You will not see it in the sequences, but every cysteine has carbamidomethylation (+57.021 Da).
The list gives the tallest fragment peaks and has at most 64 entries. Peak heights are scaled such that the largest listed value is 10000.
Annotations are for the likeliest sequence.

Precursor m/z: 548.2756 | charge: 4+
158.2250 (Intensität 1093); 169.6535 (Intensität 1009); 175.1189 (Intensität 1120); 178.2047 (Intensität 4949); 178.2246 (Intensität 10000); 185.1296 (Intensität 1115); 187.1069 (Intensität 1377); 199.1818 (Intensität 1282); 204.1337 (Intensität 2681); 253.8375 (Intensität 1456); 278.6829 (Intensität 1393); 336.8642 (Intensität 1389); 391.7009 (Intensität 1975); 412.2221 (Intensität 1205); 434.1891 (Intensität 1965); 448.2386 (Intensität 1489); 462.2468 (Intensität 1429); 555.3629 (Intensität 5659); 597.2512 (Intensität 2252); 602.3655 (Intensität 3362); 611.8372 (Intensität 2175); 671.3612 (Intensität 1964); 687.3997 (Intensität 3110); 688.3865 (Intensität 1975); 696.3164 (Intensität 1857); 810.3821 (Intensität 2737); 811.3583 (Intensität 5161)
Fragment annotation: y(2)-NH3 187.1069 | y(2) 204.1337 | y(4) 434.1891 | b(8) 2+ 462.2468 | y(5) 597.2512 | y(6) 696.3164 | b(7) 810.3821 | y(7) 811.3583
Suggested sequence: YGQHPNIITLK(gg)DVYDDGK (prob. 90%)
PTMs: a diglycine remnant of ubiquitin on K11 | Elemental formula: C97H148N26O32 | Error: -0.9 ppm | Share of listed intensity explained: 29% | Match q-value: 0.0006 | Observed mass: 2189.073 Da

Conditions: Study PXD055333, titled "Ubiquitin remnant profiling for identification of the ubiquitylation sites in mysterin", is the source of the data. The sample derives from Homo sapiens. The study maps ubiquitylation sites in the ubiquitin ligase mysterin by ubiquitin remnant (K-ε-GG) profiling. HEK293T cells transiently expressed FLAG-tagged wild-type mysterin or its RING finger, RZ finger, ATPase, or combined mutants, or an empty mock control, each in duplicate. Sample conditions: strain: HEK293T; material: cells; genotype: mysterin RING finger mutant (H4014N) overexpression; extract: K-ε-GG ubiquitin remnant peptide enrichment. Cleaved with trypsin. The measurements used Orbitrap Fusion Lumos as the mass spectrometer and HCD for fragmentation.